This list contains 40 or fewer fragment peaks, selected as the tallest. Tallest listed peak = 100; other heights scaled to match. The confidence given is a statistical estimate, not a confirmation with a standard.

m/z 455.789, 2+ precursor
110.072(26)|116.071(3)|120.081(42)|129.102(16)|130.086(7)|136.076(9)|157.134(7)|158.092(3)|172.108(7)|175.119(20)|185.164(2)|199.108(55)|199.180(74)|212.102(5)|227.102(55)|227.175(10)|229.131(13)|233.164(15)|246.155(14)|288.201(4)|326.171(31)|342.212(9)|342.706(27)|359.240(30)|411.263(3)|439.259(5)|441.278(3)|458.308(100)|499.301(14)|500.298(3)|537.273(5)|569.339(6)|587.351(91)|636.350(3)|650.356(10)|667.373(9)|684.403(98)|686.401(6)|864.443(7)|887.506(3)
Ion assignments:
y2 +GR(+14.02) 246.155
y3 +I 359.240
y4 +V 458.308
y5 +E 587.351
y6 +P 684.403
y6++ 342.706
b2 +LI 227.175
y1-NH3 172.108
y2-NH3 229.131
y3-NH3 342.212
y4-NH3 441.278
y5-H2O 569.339
y6-NH3 667.373
a2 199.180
PE-CO internal 199.108
PE internal 227.102
PEV internal 326.171
Possible peptides:
1. LIPEVIGR(+14.02), probability 40%
2. another sequence or form, probability 60%

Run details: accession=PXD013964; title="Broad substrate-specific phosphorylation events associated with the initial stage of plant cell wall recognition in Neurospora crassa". organism=Neurospora crassa. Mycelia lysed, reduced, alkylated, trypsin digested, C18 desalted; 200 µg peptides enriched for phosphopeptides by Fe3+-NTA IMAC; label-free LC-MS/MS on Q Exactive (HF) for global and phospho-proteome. The sample: strain: FGSC 2489; genotype: wild type; medium: Vogel's salts, pre-grown on 2% sucrose; treatment: glucomannodextrins; dose: 2 mM; time: 2 minute. Cleavage enzyme: trypsin.